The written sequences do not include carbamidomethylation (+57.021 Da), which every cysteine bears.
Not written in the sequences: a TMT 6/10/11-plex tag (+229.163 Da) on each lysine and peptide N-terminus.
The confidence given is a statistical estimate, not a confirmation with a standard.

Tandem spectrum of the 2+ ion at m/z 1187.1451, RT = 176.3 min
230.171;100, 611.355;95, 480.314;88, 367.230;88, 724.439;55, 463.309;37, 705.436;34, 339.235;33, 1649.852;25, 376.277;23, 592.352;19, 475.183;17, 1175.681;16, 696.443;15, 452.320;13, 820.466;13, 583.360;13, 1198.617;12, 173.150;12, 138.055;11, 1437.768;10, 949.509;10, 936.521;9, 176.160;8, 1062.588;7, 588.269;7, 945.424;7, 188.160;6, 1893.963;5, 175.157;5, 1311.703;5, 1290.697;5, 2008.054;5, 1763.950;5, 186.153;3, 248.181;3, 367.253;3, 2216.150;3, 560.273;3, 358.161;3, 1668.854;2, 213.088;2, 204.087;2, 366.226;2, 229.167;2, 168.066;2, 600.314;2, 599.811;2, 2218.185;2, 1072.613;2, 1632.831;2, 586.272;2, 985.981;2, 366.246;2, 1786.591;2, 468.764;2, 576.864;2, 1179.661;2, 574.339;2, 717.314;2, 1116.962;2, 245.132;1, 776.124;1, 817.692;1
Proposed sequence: HLMLPDFDLLEDIESK - 99%
Modified residues: only the fixed ones; Error: +2.2 ppm; Intensity explained: 88%; Source protein: X-ray repair cross-complementing protein 5 (XRCC5, P13010); Neutral mass: 2372.276 Da; Stretches of unproven order: P5-D6
Peak assignments:
213.088,internal-PD
230.171,tag ion
245.132,internal-LM
339.235,a1+
358.161,internal-LED
367.230,b1+
376.277,y1+
452.320,a2+
463.309,y2+
475.183,internal-PDFD
480.314,b2+
574.339,y3-H2O+
583.360,a3+
588.269,internal-PDFDL
592.352,y3+
599.811,b8++
600.314,b8++ M+1
611.355,b3+
696.443,a4+
705.436,y4+
724.439,b4+
820.466,y5+
936.521,b6+
949.509,y6+
1062.588,y7+
1175.681,y8+
1198.617,b8+
1290.697,y9+
1311.703,b9+
1437.768,y10+
1632.831,y12-NH3+
1649.852,y12+
1668.854,b12+
1893.963,y14+

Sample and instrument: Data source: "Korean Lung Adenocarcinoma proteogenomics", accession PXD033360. Organism of origin: Homo sapiens. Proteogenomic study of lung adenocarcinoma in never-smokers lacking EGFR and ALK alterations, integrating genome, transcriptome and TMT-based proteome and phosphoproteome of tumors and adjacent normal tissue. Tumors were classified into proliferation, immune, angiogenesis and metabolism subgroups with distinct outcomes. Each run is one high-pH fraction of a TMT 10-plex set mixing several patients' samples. Sample conditions: material: lung tissue; clinical group: never-smoker lung adenocarcinoma without EGFR or ALK alteration; extract: tryptic peptides, high-pH reversed-phase fraction, global proteome; fraction: 21. The proteins were cleaved with trypsin. Instrument: Q Exactive; fragmentation: HCD.